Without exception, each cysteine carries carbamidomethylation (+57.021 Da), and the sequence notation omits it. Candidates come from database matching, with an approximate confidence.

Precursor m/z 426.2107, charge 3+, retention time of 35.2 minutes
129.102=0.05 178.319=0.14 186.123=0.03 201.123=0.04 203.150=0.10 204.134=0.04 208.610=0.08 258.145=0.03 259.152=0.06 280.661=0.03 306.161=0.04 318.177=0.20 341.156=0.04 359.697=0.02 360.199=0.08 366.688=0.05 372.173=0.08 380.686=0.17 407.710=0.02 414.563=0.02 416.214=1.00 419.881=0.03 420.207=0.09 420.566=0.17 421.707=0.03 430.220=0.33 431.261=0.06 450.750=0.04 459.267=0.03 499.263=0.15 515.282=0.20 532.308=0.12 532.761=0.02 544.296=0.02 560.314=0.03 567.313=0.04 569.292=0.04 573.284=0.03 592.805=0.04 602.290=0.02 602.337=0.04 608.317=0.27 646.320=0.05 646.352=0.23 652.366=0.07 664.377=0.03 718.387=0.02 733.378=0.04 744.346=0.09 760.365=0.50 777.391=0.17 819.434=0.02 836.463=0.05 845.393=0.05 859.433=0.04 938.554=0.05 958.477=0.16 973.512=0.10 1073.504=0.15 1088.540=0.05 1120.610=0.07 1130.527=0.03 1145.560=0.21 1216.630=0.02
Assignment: GHDIDATGLSYK (50%) / GHDLDATGLSYK (5%)
Peak labels (best match):
| m/z | ion |
|---|---|
| 129.102 | y1-H2O |
| 420.207 | precursor-H2O+++ |
| 532.761 | y10-H2O++ |
| 567.313 | y5 |
| 602.290 | z11++ |
| 1130.527 | b11 |
Further peaks fit a co-eluting peptide: KGDLTNMVPDGK (3+, m/z 425.55): b2 186.123, y2 204.134, y4 416.214, b5 515.282, y6 646.320, b7 760.365, b8 859.433

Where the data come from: Recorded for this sample: organism: Homo sapiens; method: Orbitrap Fusion Lumos, trypsin digest, EThcD. Proteins were proteolysed with trypsin. The experiment used EThcD for fragmentation.